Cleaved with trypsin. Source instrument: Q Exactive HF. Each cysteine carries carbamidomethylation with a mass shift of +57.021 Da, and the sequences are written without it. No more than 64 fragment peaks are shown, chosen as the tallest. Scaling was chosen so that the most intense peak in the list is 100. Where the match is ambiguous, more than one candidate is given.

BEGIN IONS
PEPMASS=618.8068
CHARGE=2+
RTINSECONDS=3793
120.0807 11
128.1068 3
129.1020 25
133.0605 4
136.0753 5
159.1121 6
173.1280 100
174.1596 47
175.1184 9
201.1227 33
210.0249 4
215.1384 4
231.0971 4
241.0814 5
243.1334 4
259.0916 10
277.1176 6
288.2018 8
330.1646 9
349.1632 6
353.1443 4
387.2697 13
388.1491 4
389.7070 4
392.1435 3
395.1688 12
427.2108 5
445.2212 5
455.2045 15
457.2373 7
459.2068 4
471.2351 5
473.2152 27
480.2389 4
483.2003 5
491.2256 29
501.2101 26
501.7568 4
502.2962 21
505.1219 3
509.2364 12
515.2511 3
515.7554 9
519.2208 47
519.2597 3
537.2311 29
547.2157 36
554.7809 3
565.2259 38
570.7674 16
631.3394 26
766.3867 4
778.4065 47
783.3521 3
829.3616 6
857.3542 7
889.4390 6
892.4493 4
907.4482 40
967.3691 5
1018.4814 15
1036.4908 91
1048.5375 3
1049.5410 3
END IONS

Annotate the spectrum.
175.1184 = y_1 +R; 288.2018 = y_2 +L; 387.2697 = y_3 +V; 502.2962 = y_4 +D; 631.3394 = y_5 +E; 778.4065 = y_6 +F; 389.7070 = y_6++; 907.4482 = y_7 +E; 1036.4908 = y_8 +E; 201.1227 = b_2 +SI; 330.1646 = b_3 +E; 459.2068 = b_4 +E; 889.4390 = y_7-H2O; 445.2212 = y_7-H2O++; 1018.4814 = y_8-H2O; 173.1280 = a_2; 215.1384 = internal-IE-CO; 231.0971 = internal-EE-CO; 241.0814 = internal-EE-H2O; 243.1334 = internal-IE; 259.0916 = internal-EE; 277.1176 = internal-EF; 392.1435 = internal-FED; 120.0807 = immonium F

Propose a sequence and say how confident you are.
SIEEFEDVLR, very high

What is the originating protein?
Phosphoglycerate kinase (pgk, Q88YH5, Lactiplantibacillus plantarum), residues 305 to 314 (not unique: other genes encoding it, 1).

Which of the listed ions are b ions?
b2, b3 and b4.